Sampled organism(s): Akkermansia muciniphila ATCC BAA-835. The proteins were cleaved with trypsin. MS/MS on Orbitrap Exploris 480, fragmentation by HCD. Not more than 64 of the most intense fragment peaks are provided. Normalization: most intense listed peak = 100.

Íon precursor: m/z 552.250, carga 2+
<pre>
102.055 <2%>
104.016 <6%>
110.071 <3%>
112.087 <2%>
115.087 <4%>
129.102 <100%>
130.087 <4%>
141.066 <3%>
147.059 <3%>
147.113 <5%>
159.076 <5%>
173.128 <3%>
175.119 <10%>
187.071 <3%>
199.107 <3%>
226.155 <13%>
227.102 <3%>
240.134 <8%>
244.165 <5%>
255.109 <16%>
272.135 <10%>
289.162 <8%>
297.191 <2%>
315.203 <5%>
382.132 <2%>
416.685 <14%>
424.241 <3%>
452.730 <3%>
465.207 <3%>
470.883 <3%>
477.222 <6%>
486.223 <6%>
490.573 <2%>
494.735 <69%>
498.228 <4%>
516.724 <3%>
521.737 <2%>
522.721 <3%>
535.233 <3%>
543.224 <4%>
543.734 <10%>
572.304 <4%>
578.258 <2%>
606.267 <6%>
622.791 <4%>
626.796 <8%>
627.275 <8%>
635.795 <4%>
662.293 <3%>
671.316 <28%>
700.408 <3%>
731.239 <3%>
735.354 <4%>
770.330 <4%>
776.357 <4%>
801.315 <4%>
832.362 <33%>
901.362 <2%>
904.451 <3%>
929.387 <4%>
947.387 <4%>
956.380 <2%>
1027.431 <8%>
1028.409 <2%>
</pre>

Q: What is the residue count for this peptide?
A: The peptide is 8 residues long.

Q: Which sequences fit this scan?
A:
- DRPEEC(+71.04)QR - 0.90

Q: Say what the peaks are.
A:
* 175.119 = y1
* 477.222 = y3
* 606.267 = y4
* 832.362 = y6
* 416.685 = y6++
* 494.735 = y7++
* 272.135 = b2
* 498.228 = b4
* 627.275 = b5
* 801.315 = b6
* 929.387 = b7
* 486.223 = y7-NH3++
* 255.109 = b2-NH3
* 543.734 = p-NH3++
* 102.055 = Imm-E
* 112.087 = Imm-R-NH3

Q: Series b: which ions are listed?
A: b2, b4, b5, b6 and b7.

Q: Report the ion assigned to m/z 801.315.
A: m/z 801.315 is due to b6, that is, the first 6 residues (DRPEEC), charge 1+.

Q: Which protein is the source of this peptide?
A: Histidine--tRNA ligase (Amuc_1397, B2UKU8), residues 197 to 204.

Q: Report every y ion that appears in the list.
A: y1, y3, y4, y6 and y7.